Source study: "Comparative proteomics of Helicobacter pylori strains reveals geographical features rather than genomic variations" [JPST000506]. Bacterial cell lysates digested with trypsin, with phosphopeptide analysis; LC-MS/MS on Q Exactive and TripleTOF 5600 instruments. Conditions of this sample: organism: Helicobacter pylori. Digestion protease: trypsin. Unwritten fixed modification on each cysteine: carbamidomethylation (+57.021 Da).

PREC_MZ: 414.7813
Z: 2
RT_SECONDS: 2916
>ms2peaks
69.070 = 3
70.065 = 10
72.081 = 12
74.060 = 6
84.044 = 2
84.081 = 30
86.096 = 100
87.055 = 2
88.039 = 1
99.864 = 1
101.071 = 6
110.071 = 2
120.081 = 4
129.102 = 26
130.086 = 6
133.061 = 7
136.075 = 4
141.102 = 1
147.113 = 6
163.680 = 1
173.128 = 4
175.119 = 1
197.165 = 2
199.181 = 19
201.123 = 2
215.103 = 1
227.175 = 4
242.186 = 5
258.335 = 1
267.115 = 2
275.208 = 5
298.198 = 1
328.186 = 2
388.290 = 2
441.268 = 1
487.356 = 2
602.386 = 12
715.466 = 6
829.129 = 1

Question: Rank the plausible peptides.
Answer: ILDVIKK
Probability correct: 0.90
Not ruled out: LIDVLKK (prob. 0.05)
The sequence fits with Ile and with Leu.

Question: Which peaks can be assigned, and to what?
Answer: 147.113 y1+ | 275.208 y2+ | 388.290 y3+ | 487.356 y4+ | 602.386 y5+ | 715.466 y6+ | 227.175 b2+ | 441.268 b4+ | 129.102 y1-H2O+ | 130.086 y1-NH3+ | 199.181 a2+ | 215.103 internal DV | 242.186 internal IK | 328.186 internal LDV | 72.081 Imm-V | 84.081 Imm-K-NH3 | 86.096 Imm-L/I | 88.039 Imm-D

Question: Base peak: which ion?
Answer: The peak at m/z 86.096 belongs to Imm-L/I, i.e. the immonium ion of leucine or isoleucine.

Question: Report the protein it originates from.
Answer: Penta-phosphate guanosine-3'-pyrophosphohydrolase (B0X69_05920, A0A4Y4WU36, Helicobacter pylori), residues 15 to 21 (shared; other genes: 36).

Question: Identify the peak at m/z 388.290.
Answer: The ion y3+ gives the peak at m/z 388.290; it corresponds to the last 3 residues (IKK), charge 1+.

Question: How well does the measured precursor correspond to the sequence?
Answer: We calculate m/z 414.7813, so the error is 0.0 ppm.